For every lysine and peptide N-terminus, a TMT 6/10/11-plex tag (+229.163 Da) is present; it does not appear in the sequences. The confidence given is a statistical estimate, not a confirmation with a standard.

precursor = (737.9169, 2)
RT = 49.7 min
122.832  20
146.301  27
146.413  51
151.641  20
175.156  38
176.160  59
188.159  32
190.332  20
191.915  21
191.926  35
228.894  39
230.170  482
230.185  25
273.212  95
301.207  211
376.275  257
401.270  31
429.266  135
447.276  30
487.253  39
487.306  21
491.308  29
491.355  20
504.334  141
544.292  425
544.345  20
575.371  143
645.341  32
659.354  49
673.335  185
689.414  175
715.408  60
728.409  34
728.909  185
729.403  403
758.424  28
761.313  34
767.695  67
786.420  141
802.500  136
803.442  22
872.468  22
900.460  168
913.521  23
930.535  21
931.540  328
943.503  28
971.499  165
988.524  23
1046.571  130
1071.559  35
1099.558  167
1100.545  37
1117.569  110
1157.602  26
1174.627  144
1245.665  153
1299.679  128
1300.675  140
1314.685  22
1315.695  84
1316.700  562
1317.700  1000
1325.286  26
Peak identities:
- whole tag, 230.170
- a1, 273.212
- b1, 301.207
- y1, 376.275
- a2, 401.270
- b2, 429.266
- y2-NH3, 487.306
- y2, 504.334
- b3, 544.292
- y3, 575.371
- a4, 645.341
- b4, 673.335
- y4, 689.414
- prec-H2O^2, 728.909
- prec-NH3^2, 729.403
- a5, 758.424
- b5, 786.420
- y5, 802.500
- a6, 872.468
- b6, 900.460
- y6, 931.540
- a7, 943.503
- b7, 971.499
- y7, 1046.571
- a8, 1071.559
- b8, 1099.558
- y8-NH3, 1157.602
- y8, 1174.627
Candidate sequences:
* AQDELNAQK, high, 99%
Modifications: only the fixed ones | Error: -0.0 ppm | Share of listed intensity explained: 59% | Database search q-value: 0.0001 | Protein match: PTS system mannose-specific EIIAB component (manX, A0A0D6U8M1) | Residues: 317-325 | Taxon: Lacticaseibacillus rhamnosus | Precursor neutral mass: 1473.819 Da

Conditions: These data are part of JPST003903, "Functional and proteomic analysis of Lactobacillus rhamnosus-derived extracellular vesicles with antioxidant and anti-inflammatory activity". This sample is of Lacticaseibacillus rhamnosus origin. The sample: strain: BS-Pro-8 (KCTC 15876BP); material: bacterial vesicles (extracellular vesicles and cell-derived vesicles, pooled); method: TMT 6-plex, nano-LC C18, Orbitrap Exploris 480; tmt channels: extracellular vesicles and cell-derived vesicles. The protease used was trypsin. Fragmentation | HCD.